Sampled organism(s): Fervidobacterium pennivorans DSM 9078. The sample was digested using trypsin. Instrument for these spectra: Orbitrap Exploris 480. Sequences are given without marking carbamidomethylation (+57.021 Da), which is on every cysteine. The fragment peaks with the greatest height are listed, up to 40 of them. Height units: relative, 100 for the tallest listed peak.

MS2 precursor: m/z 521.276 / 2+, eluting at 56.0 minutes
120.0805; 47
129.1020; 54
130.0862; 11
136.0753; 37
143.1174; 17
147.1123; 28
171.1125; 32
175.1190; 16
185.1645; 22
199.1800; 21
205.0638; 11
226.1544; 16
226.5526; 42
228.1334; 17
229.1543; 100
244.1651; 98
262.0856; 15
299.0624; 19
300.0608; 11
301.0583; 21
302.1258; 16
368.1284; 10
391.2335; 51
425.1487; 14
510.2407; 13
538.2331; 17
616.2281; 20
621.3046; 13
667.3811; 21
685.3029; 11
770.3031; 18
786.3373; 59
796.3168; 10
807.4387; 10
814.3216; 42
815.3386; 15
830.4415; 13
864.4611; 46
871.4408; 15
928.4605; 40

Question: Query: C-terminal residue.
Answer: Lysine, i.e. K.

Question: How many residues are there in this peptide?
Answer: Peptide length = 9 residues.

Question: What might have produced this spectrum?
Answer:
1. LGGM[Oxidation]YIFPK (prob. 0.99)

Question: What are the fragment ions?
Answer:
  120.0805 imm F
  129.1020 y1-H2O
  130.0862 y1-NH3
  136.0753 imm Y
  143.1174 a2
  147.1123 y1
  171.1125 b2
  226.1544 y2-H2O
  228.1334 b3
  244.1651 y2
  262.0856 GGM[Oxidation] internal
  368.1284 GM[Oxidation]Y internal
  391.2335 y3
  425.1487 GGM[Oxidation]Y internal
  510.2407 a5
  538.2331 b5
  667.3811 y5
  807.4387 y7-CH4SO
  864.4611 y8-CH4SO
  871.4408 y7
  928.4605 y8

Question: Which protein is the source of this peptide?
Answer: ABC-type dipeptide transport system, periplasmic component (Ferpe_1837, H9UEE5), residues 175 to 183.

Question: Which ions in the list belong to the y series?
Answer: y1, y2, y3, y5, y7 and y8.